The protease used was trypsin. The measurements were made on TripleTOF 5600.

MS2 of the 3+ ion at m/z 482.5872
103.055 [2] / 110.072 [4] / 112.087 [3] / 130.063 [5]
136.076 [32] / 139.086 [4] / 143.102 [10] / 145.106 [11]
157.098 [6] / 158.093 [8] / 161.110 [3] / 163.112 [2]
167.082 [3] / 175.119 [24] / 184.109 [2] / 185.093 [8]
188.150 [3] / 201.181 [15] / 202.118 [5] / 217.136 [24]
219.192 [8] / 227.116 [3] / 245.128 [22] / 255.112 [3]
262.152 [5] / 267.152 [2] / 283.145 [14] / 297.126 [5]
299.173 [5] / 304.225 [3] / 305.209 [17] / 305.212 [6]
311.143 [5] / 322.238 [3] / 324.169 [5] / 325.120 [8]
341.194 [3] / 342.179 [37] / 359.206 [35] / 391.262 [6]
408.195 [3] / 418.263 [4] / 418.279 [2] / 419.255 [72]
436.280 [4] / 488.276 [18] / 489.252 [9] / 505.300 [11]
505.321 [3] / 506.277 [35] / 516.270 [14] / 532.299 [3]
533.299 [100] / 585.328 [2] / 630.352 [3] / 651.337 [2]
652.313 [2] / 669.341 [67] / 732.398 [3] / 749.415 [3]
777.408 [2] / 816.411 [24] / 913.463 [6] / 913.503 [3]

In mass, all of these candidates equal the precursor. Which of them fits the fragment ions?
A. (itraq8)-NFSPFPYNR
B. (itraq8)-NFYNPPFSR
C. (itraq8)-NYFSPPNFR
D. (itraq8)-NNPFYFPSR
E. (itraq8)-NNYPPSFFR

Candidate D: (itraq8)-NNPFYFPSR.

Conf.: 0.99
Peak identities: b2 533.299 | b1 419.255 | y5 669.341 | y3-17 342.179 | y3 359.206 | y4 506.277 | immonium Y 136.076 | y1 175.119 | y6 816.411 | y2-17 245.128 | b2-17 516.270 | a2 505.300 | y4-17 489.252 | int(PS) 185.093 | y1-17 158.093 | y7 913.463 | cleaved tag 305.212 | a1 391.262 | int(PS-28) 157.098 | y2 262.152 | y3-18 341.194 | b3 630.352 | int(PFY) 408.195 | immonium R-17 112.087 | int(PS-18) 167.082 | b4 777.408 | y5-18 651.337 | y5-17 652.313